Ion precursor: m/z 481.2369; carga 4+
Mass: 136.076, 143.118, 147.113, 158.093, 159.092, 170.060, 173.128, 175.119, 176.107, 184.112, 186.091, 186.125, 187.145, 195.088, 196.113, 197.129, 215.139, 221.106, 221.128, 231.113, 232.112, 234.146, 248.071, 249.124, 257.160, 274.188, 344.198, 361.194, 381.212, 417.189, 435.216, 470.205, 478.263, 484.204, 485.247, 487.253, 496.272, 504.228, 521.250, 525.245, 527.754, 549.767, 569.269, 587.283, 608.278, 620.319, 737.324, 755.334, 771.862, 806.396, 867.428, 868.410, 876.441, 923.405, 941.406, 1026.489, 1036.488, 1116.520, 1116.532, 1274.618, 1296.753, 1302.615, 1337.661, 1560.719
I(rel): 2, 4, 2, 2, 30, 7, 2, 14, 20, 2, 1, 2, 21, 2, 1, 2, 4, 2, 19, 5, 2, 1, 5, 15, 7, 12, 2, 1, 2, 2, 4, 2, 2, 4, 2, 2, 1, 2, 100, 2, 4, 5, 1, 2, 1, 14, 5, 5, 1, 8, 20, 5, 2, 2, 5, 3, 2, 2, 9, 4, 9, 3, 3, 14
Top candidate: FTISDKGHTEWVSC(+57.02)VR, 99%
Modifications: carbamidomethylation on C14
Calculated monoisotopic mass: 1920.9152 Da
Error: +1.7 ppm
Matched intensity: 70%
Bond coverage: 9 of 15
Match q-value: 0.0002
Taxon: Verticillium dahliae
Measured neutral mass: 1920.918 Da
Residues whose order the peaks leave open: F1-T2, S4-G7, T9-E10, S13-C14
Fragment ions:
y1 175.119
y2 274.188
y4 521.250
y5 620.319
y6 806.396
y8 1036.488
y9^2 587.283
y13 1560.719
b2 249.124
b10 1116.532
b11 1302.615
y1-NH3 158.093
y2-NH3 257.160
y3-NH3 417.189
y4-NH3 504.228
y13-H2O^2 771.862
b2-H2O 231.113
b3-H2O 344.198
b8-NH3^2 435.216
b9-H2O^2 485.247
b10-H2O^2 549.767
a2 221.128
a11 1274.618
KG internal 186.125
TI-CO internal 187.145
GH internal 195.088
TI-H2O internal 197.129
TI internal 215.139
SC(+57.02) internal 248.071
imm(W) 159.092

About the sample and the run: The sample under study is from Verticillium dahliae JR2. The sample was digested using trypsin. Measured on Q Exactive HF. Where isotope peaks gave a fragment's charge, it was converted to its singly charged m/z.